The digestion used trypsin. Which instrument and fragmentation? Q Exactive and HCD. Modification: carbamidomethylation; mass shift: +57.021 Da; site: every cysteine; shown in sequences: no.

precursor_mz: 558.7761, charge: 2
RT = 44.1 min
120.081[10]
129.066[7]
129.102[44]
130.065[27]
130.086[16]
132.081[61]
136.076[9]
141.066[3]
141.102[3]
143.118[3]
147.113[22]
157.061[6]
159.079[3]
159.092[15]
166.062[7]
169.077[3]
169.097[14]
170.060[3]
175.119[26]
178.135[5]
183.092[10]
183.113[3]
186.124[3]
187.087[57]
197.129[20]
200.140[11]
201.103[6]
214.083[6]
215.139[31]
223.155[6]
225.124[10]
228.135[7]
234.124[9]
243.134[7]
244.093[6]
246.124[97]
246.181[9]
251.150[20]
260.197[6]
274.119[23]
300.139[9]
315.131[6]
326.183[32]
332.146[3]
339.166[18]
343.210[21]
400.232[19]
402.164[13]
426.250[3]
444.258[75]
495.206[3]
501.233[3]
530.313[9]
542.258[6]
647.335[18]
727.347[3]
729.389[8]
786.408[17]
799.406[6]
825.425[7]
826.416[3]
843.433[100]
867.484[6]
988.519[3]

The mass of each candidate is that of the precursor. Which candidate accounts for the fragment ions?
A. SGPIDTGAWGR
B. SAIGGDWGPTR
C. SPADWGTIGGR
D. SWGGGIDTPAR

Candidate D. Series b and y, matched ions: 2 for A, 3 for B, 1 for C and 7 for D.

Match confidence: 99%
Peak annotations: 175.119 y1, 343.210 y3, 444.258 y4, 729.389 y7, 786.408 y8, 843.433 y9, 274.119 b2, 326.183 y3-17, 426.250 y4-18, 542.258 y5-17, 825.425 y9-18, 246.124 a2, 141.102 int(PA-28), 169.097 int(PA), 228.135 int(GGI), 159.092 immonium W